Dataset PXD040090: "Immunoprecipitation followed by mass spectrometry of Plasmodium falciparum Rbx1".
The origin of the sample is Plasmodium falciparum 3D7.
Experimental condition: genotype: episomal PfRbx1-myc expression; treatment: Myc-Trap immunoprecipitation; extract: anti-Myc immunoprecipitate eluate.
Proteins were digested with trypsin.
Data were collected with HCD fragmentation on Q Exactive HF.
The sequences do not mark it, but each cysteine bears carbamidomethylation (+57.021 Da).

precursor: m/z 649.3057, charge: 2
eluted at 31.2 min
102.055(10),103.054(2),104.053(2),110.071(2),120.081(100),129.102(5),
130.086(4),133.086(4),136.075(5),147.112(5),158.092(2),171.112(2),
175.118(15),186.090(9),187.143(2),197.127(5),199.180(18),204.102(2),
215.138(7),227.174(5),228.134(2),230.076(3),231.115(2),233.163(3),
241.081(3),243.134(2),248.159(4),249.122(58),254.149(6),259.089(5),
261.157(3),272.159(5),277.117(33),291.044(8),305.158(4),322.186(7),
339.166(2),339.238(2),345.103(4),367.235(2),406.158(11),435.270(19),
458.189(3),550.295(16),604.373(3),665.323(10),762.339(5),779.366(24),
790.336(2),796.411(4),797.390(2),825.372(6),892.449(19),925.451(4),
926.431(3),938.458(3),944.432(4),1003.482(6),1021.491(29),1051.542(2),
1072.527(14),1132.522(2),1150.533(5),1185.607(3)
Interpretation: FEELNDDLFR, 99%
Modified residues: none; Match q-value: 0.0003; Source protein: Endoplasmic reticulum chaperone BIP (PF3D7_0917900, Q8I2X4); Taxon: Plasmodium falciparum
Ions assigned: 175.118 -> y1 +R; 322.186 -> y2 +F; 435.270 -> y3 +L; 550.295 -> y4 +D; 665.323 -> y5 +D; 779.366 -> y6 +N; 892.449 -> y7 +L; 1021.491 -> y8 +E; 1150.533 -> y9 +E; 277.117 -> b2 +FE; 406.158 -> b3 +E; 158.092 -> y1-NH3; 305.158 -> y2-NH3; 762.339 -> y6-NH3; 1003.482 -> y8-H2O; 1132.522 -> y9-H2O; 249.122 -> a2; 215.138 -> internal-EL-CO; 228.134 -> internal-LN; 230.076 -> internal-ND; 233.163 -> internal-LF-CO; 241.081 -> internal-EE-H2O; 243.134 -> internal-EL; 259.089 -> internal-EE; 261.157 -> internal-LF; 345.103 -> internal-NDD; 458.189 -> internal-LNDD; 102.055 -> Imm-E; 120.081 -> Imm-F